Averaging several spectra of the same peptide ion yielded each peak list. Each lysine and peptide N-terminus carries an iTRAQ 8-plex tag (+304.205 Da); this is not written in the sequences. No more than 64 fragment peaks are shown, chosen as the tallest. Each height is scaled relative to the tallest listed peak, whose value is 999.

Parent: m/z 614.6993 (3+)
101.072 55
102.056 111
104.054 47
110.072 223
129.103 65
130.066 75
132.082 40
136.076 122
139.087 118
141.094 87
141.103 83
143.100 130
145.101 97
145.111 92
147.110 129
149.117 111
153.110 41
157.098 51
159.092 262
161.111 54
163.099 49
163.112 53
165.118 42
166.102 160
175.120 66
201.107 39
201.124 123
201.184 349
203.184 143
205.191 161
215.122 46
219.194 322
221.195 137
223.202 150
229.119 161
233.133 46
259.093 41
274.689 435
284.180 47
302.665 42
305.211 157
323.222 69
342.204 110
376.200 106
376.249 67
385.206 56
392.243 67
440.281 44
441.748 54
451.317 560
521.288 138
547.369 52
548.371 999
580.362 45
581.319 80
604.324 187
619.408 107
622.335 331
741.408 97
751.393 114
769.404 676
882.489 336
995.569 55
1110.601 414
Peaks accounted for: Imm-E at 102.056, int. LD-CO at 201.124, int. LD at 229.119, y2²⁺ at 274.689, cleaved tag at 305.211, int. ILD at 342.204, b1 at 392.243, y1 at 451.317, b2 at 521.288, y2 at 548.371, b3-H2O at 604.324, y3 at 619.408, b3 at 622.335, a4 at 741.408, b4-H2O at 751.393, b4 at 769.404, b5 at 882.489, b6 at 995.569, b7 at 1110.601
Top candidate: SETFILDLAPK [99%]
PTMs: only the fixed ones; Molecular formula: C71[13C]14H140N18[15N]2O24; Calculated monoisotopic mass: 1841.0760 Da; Explained intensity: 54%; Cleavages seen: 10 of 10; From protein: Uncharacterized ABC transporter ATP-binding protein YadG (yadG, P36879); Residues: 229-239

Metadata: The sample is from Escherichia coli. Fragmentation type: HCD.